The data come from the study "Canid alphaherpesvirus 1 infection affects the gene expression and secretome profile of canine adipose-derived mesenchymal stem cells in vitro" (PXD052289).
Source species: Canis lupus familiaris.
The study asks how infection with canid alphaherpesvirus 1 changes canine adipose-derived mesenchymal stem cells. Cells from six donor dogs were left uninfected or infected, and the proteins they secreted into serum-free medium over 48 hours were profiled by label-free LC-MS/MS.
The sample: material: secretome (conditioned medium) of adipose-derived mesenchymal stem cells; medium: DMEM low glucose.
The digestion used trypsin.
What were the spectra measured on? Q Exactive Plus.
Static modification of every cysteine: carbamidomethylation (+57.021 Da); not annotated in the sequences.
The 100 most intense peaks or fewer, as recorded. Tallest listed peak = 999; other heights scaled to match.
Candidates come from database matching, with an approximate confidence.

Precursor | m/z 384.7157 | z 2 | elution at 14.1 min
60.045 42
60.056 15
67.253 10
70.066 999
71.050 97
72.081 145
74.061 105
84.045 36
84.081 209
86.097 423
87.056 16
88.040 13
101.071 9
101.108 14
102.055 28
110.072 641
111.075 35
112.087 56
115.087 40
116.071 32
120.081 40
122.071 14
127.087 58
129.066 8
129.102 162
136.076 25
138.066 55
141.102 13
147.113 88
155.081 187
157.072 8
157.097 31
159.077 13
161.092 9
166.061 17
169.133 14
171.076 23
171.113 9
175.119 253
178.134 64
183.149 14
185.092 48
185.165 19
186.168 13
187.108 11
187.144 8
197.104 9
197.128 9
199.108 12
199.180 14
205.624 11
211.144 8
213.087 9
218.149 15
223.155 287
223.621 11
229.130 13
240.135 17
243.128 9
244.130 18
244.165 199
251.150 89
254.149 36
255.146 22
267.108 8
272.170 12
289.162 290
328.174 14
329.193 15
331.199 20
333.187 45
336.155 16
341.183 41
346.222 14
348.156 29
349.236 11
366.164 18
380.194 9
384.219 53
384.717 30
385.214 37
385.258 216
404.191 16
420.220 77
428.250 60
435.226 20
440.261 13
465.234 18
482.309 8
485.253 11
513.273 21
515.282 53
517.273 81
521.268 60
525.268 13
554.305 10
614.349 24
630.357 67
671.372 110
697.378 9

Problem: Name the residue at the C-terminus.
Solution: Lysine, written K.

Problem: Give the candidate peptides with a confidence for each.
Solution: PGVSPSPK
P(correct): 0.90

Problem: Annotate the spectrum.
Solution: S immonium 60.045, P immonium 70.066, V immonium 72.081, K-NH3 immonium 84.081, K immonium 101.108, a2 127.087, y1-H2O 129.102, y1 147.113, b2 155.081, y4-H2O++ 205.624, int. GVS 244.130, y2 244.165, b3 254.149, y3 331.199, b4 341.183, parent++ 384.717, b5-H2O 420.220, y4 428.250, y5 515.282, b6 525.268, y6 614.349, y7 671.372

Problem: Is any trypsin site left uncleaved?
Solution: Zero.

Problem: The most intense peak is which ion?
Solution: The ion P immonium gives the peak at m/z 70.066; it corresponds to the immonium ion of proline.